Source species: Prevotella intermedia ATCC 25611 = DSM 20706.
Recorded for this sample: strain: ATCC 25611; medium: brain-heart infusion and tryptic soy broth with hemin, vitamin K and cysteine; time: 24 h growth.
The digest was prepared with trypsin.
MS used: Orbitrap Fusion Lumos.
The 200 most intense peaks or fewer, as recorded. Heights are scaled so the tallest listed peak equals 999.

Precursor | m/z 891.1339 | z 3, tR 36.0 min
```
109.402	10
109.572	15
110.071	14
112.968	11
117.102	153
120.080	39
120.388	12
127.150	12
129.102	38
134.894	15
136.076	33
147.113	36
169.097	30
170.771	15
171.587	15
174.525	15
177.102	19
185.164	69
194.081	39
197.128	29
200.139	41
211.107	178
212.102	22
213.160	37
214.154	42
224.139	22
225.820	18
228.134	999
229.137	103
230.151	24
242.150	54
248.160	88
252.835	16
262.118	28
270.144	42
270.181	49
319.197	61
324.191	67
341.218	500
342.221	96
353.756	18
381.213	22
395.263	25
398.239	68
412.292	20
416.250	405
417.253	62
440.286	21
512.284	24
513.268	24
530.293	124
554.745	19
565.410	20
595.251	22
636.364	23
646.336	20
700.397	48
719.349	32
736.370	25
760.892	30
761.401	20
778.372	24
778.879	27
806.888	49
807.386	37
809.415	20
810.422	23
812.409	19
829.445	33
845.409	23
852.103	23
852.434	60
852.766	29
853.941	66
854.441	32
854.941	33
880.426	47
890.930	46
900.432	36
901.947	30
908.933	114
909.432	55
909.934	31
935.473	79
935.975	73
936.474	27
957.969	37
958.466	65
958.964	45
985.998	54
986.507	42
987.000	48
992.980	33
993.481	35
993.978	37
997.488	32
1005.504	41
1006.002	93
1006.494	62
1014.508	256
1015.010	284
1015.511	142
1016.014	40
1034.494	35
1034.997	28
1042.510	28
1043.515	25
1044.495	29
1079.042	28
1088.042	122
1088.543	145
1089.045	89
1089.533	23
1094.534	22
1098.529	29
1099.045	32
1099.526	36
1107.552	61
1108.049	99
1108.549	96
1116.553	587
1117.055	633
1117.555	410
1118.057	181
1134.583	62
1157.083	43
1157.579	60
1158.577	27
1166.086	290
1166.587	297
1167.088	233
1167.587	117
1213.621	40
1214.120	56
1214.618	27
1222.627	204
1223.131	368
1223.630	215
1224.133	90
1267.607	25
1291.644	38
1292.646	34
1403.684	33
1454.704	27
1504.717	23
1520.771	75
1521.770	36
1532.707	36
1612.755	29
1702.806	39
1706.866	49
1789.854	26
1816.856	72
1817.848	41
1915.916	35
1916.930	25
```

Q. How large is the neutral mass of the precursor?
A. The m/z less the proton mass (1.00728), all multiplied by 3, is 2670.380 Da.

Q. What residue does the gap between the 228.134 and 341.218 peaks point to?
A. The spacing of 113.084 matches leucine or isoleucine (L/I), whose residue mass is 113.084.

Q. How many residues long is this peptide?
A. Peptide length = 25 residues.

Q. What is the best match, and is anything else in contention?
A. VQLVGFGTYSVTERPAHEGINPATK, firm, 99%

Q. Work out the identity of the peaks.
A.
147.113 → y1 +K
248.160 → y2 +T
319.197 → y3 +A
416.250 → y4 +P
530.293 → y5 +N
700.397 → y7 +GI
829.445 → y8 +E
1134.583 → y11 +PAH
1520.771 → y14 +TER
760.892 → y14^2+
810.422 → y15^2+ +V
1706.866 → y16 +S
853.941 → y16^2+
935.473 → y17^2+ +Y
985.998 → y18^2+ +T
1014.508 → y19^2+ +G
1088.042 → y20^2+ +F
1116.553 → y21^2+ +G
1166.086 → y22^2+ +V
1222.627 → y23^2+ +L
228.134 → b2 +VQ
341.218 → b3 +L
440.286 → b4 +V
129.102 → y1-H2O
230.151 → y2-H2O
398.239 → y4-H2O
512.284 → y5-H2O
513.268 → y5-NH3
812.409 → y8-NH3
1005.504 → y19-H2O^2+
1079.042 → y20-H2O^2+
1107.552 → y21-H2O^2+
1108.049 → y21-NH3^2+
1157.083 → y22-H2O^2+
1213.621 → y23-H2O^2+
211.107 → b2-NH3
324.191 → b3-NH3
809.415 → b15-NH3^2+
1006.002 → b19-H2O^2+
200.139 → a2
412.292 → a4
169.097 → int(PA)
185.164 → int(LV-CO)
212.102 → int(NP)
213.160 → int(LV)
214.154 → int(QL-CO)
242.150 → int(QL)
262.118 → int(GFG)
270.144 → int(PAT)
270.181 → int(LVG)
110.071 → H immonium
120.080 → F immonium
136.076 → Y immonium
229.137 → b2 iso1
342.221 → b3 iso1
417.253 → y4 iso1
761.401 → y14^2+ iso1
854.441 → y16^2+ iso1
854.941 → y16^2+ iso2
935.975 → y17^2+ iso1
936.474 → y17^2+ iso2
986.507 → y18^2+ iso1
1015.010 → y19^2+ iso1
1015.511 → y19^2+ iso2
1016.014 → y19^2+ iso3
1088.543 → y20^2+ iso1
1089.045 → y20^2+ iso2
1108.549 → y21-NH3^2+ iso1
1117.055 → y21^2+ iso1
1117.555 → y21^2+ iso2
1118.057 → y21^2+ iso3
1157.579 → y22-H2O^2+ iso1
1166.587 → y22^2+ iso1
1167.088 → y22^2+ iso2
1167.587 → y22^2+ iso3
1214.120 → y23-H2O^2+ iso1
1214.618 → y23-H2O^2+ iso2
1223.131 → y23^2+ iso1
1223.630 → y23^2+ iso2
1224.133 → y23^2+ iso3
1521.770 → y14 iso1

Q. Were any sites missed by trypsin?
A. Missed sites: 0.